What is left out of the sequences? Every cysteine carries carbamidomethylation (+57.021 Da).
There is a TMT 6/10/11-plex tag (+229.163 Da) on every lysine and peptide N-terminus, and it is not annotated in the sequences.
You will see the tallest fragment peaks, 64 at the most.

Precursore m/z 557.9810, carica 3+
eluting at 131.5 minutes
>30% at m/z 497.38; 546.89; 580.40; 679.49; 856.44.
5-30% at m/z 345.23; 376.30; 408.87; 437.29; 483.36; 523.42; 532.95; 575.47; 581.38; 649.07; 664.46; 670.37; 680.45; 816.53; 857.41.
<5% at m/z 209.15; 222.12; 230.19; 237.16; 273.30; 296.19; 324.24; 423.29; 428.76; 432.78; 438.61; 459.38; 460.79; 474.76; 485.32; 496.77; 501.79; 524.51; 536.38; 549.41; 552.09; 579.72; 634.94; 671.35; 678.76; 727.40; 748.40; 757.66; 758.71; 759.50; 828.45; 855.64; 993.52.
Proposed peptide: DPDIWHVGFK
Chance of being right: 99%
Mods: only the fixed ones
Monoisotopic mass: 1670.9186 Da
Error: +1.5 ppm
From protein: Alpha-ketoglutarate-dependent dioxygenase FTO (FTO, Q9C0B1)
Organism: Homo sapiens
Neutral mass: 1670.921 Da
Fragment assignments: b1 at 345.23, y1 at 376.30, y5^2 at 408.87, b6^2 at 497.38, y6^2 at 501.79, y2 at 523.42, y2 isotope at 524.51, b7^2 at 546.89, p-H2O^3 at 552.09, b8^2 at 575.47, y3 at 580.40, y3 isotope at 581.38, b9^2 at 649.07, y9^2 at 664.46, b4 at 670.37, b4 isotope at 671.35, y4 at 679.49, y4 isotope at 680.45, y5 at 816.53, b5 at 856.44, b5 isotope at 857.41, b6 at 993.52

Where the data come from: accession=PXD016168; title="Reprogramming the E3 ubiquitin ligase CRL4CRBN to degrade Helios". The sample comes from Homo sapiens. Sample conditions: run type: fraction series; strain: Jurkat; material: cells; health: T-cell acute lymphoblastic leukemia cell line; time: 4 hours; tmt channels: vehicle (DMSO) x3, ALV1 1 µM, ALV2 1 µM; fraction: 7. Protein digestion was performed with trypsin. Which instrument and fragmentation? Orbitrap Fusion Lumos and CID. Fragment m/z values are accurate only to about 0.5.